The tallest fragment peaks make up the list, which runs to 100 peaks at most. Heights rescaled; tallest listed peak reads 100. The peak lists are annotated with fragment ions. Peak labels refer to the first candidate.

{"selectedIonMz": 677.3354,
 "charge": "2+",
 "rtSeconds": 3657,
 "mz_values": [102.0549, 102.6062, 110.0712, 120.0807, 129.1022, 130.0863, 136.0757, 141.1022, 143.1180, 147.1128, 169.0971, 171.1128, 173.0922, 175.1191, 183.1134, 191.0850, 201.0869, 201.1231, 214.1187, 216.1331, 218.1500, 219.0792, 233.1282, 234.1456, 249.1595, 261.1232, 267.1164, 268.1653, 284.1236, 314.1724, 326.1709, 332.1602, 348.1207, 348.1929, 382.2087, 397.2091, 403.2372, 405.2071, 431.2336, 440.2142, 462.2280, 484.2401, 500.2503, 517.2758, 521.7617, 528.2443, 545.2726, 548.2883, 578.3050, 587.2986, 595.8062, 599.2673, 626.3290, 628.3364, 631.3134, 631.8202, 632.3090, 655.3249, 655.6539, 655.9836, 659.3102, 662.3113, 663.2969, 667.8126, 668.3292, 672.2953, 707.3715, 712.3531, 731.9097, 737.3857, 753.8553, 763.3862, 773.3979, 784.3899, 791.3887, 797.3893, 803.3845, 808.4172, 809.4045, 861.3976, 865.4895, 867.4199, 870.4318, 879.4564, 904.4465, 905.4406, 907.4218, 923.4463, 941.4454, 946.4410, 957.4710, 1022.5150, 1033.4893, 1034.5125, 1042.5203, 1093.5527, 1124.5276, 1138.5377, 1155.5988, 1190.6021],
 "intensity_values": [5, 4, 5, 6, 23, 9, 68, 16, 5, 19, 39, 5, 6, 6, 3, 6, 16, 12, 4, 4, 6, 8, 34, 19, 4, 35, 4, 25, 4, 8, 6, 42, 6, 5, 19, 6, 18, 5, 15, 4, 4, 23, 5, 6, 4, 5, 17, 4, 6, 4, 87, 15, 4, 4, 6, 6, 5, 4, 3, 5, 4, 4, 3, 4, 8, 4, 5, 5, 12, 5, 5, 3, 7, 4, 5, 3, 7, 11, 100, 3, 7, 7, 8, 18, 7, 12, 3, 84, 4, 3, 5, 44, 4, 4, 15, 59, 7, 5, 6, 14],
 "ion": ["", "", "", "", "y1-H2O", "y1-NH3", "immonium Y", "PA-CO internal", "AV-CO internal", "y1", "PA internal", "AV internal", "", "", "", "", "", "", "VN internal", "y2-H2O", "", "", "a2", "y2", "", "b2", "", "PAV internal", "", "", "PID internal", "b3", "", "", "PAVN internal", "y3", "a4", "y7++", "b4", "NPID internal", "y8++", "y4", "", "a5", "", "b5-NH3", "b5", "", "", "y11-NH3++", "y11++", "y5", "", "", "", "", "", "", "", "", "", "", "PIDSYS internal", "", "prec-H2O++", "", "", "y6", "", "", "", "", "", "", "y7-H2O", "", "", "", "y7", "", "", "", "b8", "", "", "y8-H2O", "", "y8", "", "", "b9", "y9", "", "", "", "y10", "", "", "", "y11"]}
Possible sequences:
1. YPAVNPIDSYSK (confidence 99%)
PTMs: none
Calculated monoisotopic mass: 1352.6612 Da
Mass error: -3.7 ppm
Backbone bonds with an ion: 11 of 11

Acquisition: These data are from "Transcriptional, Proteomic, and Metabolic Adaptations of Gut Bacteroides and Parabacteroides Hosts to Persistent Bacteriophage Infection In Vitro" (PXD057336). Proteins were subjected to digestion with trypsin. Mass spectrometer Orbitrap Exploris 480, fragmentation HCD.